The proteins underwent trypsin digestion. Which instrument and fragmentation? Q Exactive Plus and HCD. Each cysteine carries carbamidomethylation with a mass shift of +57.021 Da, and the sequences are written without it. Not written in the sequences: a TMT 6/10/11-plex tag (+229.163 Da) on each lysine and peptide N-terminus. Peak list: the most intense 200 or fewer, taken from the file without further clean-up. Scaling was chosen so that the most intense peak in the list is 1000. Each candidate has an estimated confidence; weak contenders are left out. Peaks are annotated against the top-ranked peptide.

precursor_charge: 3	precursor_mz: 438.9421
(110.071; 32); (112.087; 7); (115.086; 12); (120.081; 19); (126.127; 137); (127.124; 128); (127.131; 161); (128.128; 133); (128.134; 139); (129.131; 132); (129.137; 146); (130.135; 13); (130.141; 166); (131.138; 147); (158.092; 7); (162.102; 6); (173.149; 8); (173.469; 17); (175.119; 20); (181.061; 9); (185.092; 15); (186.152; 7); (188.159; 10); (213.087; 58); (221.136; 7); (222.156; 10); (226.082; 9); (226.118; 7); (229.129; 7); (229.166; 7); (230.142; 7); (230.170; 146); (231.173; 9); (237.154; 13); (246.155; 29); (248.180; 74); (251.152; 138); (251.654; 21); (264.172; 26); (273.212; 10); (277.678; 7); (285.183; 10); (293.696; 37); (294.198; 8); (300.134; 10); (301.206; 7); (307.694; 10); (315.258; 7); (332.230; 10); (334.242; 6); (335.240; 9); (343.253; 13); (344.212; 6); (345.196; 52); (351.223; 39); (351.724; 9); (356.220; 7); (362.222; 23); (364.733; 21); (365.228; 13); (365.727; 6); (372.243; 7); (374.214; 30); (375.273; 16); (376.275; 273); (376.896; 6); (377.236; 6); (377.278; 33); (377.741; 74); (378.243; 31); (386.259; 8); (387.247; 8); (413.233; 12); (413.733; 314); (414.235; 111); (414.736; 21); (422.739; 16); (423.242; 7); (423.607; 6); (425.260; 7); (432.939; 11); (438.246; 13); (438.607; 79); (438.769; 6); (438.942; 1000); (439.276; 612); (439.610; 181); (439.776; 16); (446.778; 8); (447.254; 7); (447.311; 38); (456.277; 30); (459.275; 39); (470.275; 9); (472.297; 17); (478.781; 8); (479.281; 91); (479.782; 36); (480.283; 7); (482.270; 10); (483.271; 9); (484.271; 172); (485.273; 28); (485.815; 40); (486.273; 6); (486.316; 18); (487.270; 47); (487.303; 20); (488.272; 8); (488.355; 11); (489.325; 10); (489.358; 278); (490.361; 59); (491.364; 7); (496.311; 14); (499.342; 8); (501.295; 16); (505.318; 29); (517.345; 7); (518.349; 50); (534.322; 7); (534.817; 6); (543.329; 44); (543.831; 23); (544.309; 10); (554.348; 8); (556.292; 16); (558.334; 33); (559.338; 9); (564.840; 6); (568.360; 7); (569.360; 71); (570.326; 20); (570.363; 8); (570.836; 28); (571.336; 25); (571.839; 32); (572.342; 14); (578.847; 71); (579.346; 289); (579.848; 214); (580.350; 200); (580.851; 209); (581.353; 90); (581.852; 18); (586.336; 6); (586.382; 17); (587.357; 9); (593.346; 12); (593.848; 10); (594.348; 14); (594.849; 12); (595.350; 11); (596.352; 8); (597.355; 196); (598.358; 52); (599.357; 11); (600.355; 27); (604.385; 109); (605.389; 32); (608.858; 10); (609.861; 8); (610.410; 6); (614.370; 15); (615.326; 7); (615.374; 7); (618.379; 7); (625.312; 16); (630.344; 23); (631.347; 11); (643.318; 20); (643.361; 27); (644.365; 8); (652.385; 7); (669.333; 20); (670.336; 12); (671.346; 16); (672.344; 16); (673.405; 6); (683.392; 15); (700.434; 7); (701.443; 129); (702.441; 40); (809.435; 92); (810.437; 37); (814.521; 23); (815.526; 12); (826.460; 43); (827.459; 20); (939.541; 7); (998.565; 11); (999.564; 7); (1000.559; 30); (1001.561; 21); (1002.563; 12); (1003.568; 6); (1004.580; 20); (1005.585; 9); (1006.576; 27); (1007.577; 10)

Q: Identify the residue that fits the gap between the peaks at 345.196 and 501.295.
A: gap=156.099; residue=arginine (R); residue mass=156.101

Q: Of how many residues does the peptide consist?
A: 7 amino acid residues.

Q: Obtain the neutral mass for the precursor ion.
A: The expression (m/z − 1.00728) × 3 evaluates to 1313.804 Da.

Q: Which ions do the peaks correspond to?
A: 376.275 [y1 +K], 489.358 [y2 +I], 604.385 [y3 +D], 701.443 [y4 +P], 351.223 [y4^2+], 814.521 [y5 +L], 485.815 [y6^2+ +R], 345.196 [b1 +D], 501.295 [b2 +R], 251.152 [b2^2+], 307.694 [b3^2+ +L], 356.220 [b4^2+ +P], 826.460 [b5 +D], 413.733 [b5^2+], 939.541 [b6 +I], 470.275 [b6^2+], 587.357 [y3-17], 484.271 [b2-17], 597.355 [b3-17], 809.435 [b5-17], 586.382 [a3], 432.939 [p-18^3+], 438.942 [p^3+], 185.092 [PD-28 internal], 213.087 [PD internal], 482.270 [RLPD internal], 112.087 [immonium R-17], 230.170 [intact tag], 126.127 [reporter ion], 127.124 [reporter ion], 127.131 [reporter ion], 128.128 [reporter ion], 128.134 [reporter ion], 129.131 [reporter ion], 129.137 [reporter ion], 130.135 [reporter ion], 130.141 [reporter ion], 131.138 [reporter ion], 231.173 [intact tag isotope], 251.654 [b2^2+ isotope], 351.724 [y4^2+ isotope], 377.278 [y1 isotope], 414.235 [b5^2+ isotope], 414.736 [b5^2+ 2nd isotope], 439.276 [p^3+ isotope], 439.610 [p^3+ 2nd isotope], 485.273 [b2-17 isotope], 486.273 [b2-17 2nd isotope], 486.316 [y6^2+ isotope], 490.361 [y2 isotope], 491.364 [y2 2nd isotope], 598.358 [b3-17 isotope], 599.357 [b3-17 2nd isotope], 605.389 [y3 isotope], 702.441 [y4 isotope], 810.437 [b5-17 isotope], 815.526 [y5 isotope], 827.459 [b5 isotope]

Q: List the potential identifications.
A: DRLPDIK
Conf.: very strong

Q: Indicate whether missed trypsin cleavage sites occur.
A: 1 left uncut: after R2.